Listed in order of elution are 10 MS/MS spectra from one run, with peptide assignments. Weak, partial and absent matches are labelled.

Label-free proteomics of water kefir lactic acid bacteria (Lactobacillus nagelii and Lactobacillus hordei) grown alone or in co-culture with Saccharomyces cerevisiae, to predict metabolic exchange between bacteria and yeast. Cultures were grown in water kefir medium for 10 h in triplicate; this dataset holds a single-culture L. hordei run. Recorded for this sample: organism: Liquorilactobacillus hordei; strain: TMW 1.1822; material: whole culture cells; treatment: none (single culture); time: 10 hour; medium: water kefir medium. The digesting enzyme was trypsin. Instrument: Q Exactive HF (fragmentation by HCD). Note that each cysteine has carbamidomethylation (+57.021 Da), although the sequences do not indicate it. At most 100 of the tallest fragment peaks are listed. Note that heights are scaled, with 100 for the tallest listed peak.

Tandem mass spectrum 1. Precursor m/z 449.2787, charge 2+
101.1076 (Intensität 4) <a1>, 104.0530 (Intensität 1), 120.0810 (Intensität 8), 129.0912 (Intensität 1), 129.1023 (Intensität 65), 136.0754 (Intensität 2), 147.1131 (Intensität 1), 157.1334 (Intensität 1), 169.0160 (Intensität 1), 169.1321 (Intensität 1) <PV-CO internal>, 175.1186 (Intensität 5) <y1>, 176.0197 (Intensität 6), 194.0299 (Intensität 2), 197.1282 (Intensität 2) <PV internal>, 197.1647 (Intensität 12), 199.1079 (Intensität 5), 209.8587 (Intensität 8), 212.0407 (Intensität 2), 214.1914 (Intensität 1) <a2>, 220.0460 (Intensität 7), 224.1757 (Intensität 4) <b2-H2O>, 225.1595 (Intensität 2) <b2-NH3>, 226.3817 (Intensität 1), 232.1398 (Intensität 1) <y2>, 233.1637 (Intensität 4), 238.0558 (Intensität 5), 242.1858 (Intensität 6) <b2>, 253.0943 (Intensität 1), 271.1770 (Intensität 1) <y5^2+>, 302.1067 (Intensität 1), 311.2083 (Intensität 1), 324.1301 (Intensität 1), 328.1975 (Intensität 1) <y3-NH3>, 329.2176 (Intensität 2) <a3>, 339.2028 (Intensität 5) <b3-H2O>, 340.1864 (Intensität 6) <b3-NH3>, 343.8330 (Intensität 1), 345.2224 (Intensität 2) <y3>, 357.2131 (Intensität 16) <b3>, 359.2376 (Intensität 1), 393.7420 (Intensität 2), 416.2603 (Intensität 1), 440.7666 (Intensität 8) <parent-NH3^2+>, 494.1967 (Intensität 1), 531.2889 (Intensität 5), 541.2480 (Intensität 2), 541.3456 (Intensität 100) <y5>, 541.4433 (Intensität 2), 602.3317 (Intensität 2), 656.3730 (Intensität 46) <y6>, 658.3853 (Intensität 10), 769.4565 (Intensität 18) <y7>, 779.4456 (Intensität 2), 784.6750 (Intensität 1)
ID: KIDPVIGR
Match confidence: very high
Next best: none
Calculated mass: 896.5444 Da | Precursor error: -1.7 ppm | Intensity explained: 58% | Bonds covered: 6 of 7

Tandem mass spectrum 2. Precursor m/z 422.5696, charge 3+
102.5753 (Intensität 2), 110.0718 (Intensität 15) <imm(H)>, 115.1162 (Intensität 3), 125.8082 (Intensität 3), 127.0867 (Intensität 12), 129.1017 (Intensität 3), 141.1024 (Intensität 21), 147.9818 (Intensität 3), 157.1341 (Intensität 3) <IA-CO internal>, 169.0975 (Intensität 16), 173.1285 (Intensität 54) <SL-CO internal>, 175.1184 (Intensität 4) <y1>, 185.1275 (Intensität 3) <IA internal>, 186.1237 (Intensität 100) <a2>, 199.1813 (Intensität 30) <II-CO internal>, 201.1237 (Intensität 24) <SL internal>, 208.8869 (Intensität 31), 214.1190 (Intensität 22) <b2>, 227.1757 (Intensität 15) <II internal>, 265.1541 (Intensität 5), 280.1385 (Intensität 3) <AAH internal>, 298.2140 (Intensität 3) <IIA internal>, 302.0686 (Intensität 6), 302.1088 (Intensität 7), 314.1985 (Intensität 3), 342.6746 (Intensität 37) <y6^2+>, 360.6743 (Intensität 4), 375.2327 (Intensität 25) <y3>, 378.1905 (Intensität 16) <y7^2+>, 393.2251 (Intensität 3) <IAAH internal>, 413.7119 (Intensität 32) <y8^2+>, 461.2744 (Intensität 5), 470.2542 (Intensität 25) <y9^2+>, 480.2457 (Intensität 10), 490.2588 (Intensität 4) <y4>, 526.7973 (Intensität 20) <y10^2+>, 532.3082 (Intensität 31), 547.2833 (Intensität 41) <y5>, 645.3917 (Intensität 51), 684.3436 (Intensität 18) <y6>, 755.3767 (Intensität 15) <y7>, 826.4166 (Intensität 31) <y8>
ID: NVIIAAHGN[+0.9840]SLR
Match confidence: very high
Next best: none
Calculated mass: 1264.6888 Da | Precursor error: -1.4 ppm | Intensity explained: 72% | Bonds covered: 9 of 11

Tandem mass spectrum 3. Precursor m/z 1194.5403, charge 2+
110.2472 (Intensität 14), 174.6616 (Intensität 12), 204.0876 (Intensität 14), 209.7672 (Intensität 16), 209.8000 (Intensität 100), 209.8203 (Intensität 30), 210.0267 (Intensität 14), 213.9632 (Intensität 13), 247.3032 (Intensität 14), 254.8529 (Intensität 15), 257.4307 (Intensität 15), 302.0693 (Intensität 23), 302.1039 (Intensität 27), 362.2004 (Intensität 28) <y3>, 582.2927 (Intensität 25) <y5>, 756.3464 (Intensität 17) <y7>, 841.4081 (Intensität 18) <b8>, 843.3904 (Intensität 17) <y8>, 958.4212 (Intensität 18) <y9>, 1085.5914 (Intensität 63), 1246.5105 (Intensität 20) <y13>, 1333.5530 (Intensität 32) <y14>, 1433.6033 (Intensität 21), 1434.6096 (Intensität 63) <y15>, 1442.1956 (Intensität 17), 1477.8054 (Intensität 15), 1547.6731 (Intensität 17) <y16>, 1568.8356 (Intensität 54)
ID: IVDDNGNLLTSSGGSN[+0.9840]SSSGYNTK
Match confidence: high
Next best: none
Calculated mass: 2387.0725 Da | Precursor error: -2.7 ppm | Intensity explained: 35% | Bonds covered: 9 of 23

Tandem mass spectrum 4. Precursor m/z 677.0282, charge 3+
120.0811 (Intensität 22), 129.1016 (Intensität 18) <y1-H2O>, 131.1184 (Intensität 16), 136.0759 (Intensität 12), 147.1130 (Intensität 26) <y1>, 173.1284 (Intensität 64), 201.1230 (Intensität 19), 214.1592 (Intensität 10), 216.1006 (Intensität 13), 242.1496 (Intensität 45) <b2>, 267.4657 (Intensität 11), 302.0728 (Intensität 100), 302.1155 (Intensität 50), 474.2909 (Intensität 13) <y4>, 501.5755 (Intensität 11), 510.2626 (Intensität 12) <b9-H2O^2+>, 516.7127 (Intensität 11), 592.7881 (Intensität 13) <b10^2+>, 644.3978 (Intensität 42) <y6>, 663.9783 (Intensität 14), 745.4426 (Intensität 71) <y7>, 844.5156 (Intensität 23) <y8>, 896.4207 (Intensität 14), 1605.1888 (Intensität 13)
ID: IQVEHTVTEM[+15.9949]VTGIDLVK via the M+1 peak
Match confidence: high
Next best: none
Calculated mass: 2027.0609 Da | Intensity explained: 41% | Bonds covered: 6 of 17 | Source protein: Biotin carboxylase (BSQ49_03630, A0A3Q8CYB0) | Organism: Liquorilactobacillus hordei

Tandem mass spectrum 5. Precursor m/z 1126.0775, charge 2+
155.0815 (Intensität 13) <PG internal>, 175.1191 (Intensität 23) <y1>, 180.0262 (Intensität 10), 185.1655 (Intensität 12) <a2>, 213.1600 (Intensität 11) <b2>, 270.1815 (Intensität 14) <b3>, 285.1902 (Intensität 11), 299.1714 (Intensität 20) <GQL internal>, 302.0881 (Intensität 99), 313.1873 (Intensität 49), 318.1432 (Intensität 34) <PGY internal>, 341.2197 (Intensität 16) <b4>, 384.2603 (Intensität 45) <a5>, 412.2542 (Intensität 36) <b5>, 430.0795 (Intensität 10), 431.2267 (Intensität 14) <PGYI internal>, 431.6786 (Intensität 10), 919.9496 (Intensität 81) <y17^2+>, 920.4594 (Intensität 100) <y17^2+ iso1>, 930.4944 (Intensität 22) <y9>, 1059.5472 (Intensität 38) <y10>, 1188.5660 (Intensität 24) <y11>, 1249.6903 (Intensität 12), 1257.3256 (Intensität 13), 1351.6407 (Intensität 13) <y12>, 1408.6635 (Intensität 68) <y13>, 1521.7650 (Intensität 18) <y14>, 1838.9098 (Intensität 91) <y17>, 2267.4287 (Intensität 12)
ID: LVGAAPGYIGYEEGGQLTEAVR via the M+1 peak
Match confidence: very high
Next best: none
Calculated mass: 2249.1328 Da | Intensity explained: 75% | Bonds covered: 11 of 21

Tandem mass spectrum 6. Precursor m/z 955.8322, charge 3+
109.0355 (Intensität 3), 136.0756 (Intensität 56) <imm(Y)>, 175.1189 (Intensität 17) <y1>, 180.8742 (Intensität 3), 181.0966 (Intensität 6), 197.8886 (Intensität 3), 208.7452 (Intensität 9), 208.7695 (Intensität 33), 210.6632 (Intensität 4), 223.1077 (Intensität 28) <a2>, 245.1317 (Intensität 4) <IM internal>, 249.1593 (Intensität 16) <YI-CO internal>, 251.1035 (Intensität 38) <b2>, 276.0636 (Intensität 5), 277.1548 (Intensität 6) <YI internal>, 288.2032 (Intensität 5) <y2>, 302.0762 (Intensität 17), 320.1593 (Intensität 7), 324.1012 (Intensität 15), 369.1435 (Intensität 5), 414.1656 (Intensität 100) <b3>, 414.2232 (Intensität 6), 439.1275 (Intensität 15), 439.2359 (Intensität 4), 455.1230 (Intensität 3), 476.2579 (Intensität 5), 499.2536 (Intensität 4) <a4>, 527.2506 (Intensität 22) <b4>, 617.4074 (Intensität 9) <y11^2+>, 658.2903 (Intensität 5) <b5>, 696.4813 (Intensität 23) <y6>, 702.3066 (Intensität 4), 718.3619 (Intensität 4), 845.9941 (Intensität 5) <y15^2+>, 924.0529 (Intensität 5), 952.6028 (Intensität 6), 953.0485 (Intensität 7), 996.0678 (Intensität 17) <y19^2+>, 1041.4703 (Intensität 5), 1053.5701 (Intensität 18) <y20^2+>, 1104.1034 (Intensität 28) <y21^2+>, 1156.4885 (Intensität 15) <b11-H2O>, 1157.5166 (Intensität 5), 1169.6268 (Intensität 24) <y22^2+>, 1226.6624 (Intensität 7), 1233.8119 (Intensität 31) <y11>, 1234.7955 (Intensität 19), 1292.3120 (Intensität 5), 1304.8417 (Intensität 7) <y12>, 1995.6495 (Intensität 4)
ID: SYYIMTDSGGVQEEAPALQKPVLVLR via the M+1 peak
Match confidence: very high
Next best: none
Calculated mass: 2863.4790 Da | Intensity explained: 69% | Bonds covered: 12 of 25 | Source protein: UDP-N-acetylglucosamine 2-epimerase (non-hydrolyzing) (BSQ49_02200, A0A3Q8CLA5) | Organism: Liquorilactobacillus hordei

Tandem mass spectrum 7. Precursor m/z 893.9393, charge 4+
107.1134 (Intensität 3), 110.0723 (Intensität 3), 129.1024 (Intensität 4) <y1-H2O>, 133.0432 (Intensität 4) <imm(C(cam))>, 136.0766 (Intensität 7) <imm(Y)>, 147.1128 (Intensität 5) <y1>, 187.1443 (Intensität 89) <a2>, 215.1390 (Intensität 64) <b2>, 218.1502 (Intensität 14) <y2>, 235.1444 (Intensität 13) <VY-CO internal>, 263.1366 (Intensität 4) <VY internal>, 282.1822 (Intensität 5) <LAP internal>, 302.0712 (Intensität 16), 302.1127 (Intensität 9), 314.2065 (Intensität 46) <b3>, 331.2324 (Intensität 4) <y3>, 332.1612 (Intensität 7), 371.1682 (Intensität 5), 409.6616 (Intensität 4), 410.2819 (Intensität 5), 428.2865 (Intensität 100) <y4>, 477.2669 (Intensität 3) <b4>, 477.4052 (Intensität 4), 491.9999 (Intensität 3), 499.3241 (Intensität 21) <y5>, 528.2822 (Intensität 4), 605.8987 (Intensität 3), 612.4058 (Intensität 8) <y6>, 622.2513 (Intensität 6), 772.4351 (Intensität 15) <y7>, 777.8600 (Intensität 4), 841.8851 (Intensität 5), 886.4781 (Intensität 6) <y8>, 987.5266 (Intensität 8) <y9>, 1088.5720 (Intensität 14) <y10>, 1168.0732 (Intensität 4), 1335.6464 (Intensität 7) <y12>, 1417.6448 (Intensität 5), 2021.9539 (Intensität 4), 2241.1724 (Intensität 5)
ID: TIVYSVNDDTLTNDDKIVSAASCTTNCLAPLAK via the M+2 peak
Match confidence: high
Next best: none
Calculated mass: 3569.7229 Da | Intensity explained: 82% | Bonds covered: 14 of 32 | Source protein: Glyceraldehyde-3-phosphate dehydrogenase (BSQ49_03160, A0A3Q8CSH0) | Organism: Liquorilactobacillus hordei

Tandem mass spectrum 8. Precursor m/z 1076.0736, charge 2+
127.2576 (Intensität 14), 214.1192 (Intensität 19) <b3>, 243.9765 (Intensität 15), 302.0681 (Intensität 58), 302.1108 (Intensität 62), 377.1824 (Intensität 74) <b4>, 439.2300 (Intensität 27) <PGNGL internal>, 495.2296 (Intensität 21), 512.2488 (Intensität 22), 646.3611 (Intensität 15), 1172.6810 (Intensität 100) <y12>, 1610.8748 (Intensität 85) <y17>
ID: AAAYYPGNGLPILFSGPTGVGK via the M+1 peak
Match confidence: low
Next best: none

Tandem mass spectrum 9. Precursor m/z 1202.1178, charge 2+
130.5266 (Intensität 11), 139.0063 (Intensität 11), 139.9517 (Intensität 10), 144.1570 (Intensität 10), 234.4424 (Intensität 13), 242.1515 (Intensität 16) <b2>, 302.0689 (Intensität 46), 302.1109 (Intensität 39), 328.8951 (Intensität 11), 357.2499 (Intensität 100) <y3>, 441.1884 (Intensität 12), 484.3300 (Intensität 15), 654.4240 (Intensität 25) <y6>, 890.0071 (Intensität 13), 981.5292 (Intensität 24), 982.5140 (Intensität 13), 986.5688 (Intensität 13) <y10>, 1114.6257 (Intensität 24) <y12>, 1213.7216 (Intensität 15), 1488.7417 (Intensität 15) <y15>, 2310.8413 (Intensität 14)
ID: LQEESLTLCDVGAGAGFPSIPLK via the M+1 peak
Match confidence: high
Next best: none
Calculated mass: 2401.2199 Da | Intensity explained: 43% | Bonds covered: 6 of 22 | Source protein: Ribosomal RNA small subunit methyltransferase G (rsmG, A0A3S6QWR7) | Organism: Liquorilactobacillus hordei

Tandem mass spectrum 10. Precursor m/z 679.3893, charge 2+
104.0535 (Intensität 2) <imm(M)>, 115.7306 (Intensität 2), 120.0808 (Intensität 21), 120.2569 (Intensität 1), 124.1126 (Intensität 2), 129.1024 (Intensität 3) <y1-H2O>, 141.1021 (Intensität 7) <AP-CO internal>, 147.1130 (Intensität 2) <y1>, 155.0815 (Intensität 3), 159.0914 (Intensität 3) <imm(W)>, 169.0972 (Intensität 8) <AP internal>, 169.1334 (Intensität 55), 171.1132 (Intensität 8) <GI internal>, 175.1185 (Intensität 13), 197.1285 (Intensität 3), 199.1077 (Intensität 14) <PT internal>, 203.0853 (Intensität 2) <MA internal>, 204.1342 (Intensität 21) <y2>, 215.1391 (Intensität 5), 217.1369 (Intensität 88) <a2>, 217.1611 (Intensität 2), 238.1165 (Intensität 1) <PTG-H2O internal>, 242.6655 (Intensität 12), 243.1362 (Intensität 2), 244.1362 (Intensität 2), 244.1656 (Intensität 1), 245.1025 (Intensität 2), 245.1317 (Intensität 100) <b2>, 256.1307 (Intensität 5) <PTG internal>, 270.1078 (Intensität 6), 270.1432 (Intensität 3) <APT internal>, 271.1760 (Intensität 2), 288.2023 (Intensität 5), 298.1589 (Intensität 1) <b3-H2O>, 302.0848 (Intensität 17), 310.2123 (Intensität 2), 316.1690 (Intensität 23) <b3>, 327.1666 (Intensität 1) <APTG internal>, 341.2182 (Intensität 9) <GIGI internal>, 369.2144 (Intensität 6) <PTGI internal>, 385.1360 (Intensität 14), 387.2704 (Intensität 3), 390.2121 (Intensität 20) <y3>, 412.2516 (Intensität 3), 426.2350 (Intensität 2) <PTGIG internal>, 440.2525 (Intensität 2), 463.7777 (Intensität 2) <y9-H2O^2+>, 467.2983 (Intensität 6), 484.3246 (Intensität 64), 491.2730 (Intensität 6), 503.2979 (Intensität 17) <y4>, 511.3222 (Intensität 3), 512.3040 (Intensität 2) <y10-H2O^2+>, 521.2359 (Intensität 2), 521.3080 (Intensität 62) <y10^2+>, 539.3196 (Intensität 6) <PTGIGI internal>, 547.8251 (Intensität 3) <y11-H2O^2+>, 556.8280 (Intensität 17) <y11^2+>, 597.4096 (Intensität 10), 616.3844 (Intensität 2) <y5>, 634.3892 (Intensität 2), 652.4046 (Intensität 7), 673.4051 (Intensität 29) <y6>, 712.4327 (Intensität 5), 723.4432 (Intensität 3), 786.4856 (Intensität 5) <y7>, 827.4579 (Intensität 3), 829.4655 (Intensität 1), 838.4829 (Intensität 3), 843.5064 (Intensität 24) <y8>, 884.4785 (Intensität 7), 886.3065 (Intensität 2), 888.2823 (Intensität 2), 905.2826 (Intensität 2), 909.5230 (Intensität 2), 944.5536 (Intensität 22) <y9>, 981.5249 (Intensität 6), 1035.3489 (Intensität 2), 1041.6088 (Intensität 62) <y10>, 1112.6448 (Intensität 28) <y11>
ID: LMAPTGIGILWGK via the M+1 peak
Match confidence: very high
Next best: none
Calculated mass: 1355.7635 Da | Intensity explained: 66% | Bonds covered: 11 of 12 | Source protein: Cysteine desulfurase (BSQ49_06975, A0A3Q8CKE9) | Organism: Liquorilactobacillus hordei